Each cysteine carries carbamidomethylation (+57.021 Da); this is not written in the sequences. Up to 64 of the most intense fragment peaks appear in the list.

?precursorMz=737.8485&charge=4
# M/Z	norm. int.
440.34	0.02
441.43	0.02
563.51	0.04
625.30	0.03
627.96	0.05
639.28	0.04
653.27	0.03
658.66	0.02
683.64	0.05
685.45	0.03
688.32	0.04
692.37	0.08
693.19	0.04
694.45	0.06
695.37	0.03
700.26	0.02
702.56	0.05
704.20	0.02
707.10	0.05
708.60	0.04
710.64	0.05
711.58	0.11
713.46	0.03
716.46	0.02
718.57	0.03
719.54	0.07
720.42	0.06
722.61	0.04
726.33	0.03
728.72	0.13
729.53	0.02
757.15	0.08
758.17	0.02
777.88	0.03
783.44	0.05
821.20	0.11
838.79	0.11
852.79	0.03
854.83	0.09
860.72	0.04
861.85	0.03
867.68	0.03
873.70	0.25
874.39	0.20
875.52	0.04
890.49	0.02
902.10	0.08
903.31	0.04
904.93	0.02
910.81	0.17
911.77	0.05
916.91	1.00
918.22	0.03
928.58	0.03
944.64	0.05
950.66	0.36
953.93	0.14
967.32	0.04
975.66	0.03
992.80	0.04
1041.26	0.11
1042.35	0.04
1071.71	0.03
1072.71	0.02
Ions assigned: 692.37 is y12++; 757.15 is y13++ +E; 821.20 is y20+++; 854.83 is y21+++ +T; 873.70 is y22+++ +G; 916.91 is y23+++ +E; 950.66 is y24+++ +T; 838.79 is y14++ or b14-H2O++
Best match: VTEGTIREEQ(deam)EYEEEVEEEPRPAAK
Estimated confidence: low
Other contenders: VTEGTIR(cit)EEQEYEEEVEEEPRPAAK - very low; VTEGTIREEQEYEEEVEEEPRPAAK selected as M+1 - very low
Precursor neutral mass: 2947.365 Da

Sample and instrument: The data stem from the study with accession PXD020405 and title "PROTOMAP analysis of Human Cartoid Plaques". The sample under study is from Homo sapiens. Sample details: material: carotid atherosclerotic plaque tissue; clinical group: carotid atherosclerosis; method: SDS-PAGE in-gel tryptic digest, label-free LC-MS/MS; fraction: gel band 2. The proteins were cleaved with trypsin. Fragmentation type: CID. The fragment scans are low resolution (about ±0.5 m/z).